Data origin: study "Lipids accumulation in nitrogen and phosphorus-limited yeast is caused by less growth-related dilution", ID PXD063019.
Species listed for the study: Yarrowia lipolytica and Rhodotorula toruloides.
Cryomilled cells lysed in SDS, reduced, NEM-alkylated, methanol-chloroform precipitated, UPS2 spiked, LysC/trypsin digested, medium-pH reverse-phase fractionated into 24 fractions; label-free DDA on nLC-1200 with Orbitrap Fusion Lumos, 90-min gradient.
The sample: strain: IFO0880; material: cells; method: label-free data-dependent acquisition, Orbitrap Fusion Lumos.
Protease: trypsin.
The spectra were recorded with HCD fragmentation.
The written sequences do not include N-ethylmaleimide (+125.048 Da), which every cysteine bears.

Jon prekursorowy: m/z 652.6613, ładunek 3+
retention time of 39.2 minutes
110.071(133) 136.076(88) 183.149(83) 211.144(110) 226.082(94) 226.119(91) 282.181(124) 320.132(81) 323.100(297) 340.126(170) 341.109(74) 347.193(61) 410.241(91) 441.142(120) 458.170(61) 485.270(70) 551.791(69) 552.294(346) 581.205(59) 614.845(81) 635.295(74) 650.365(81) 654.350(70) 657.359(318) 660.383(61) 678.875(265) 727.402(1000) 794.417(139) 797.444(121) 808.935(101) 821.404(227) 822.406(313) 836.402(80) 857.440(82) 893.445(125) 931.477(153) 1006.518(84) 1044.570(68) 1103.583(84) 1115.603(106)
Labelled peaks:
mz,ion
727.402,y14++
657.359,y6
323.100,b3-NH3
678.875,y13++
340.126,b3
931.477,y8
794.417,y7
110.071,immonium H
1115.603,y10
808.935,y15++
226.082,b2
410.241,internal PGAIA
226.119,internal PGA
136.076,immonium Y
857.440,y16-NH3++
614.845,y11++
650.365,y12++
1044.570,y9
347.193,y3
Call: D(-18.01)QNYPGAIAIHHPNVAEK
Match probability: 0.85
Explained intensity: 58%; Precursor neutral mass: 1954.962 Da; Order not fixed by the main ion series: D1-Q2, P13-V15, A16-K18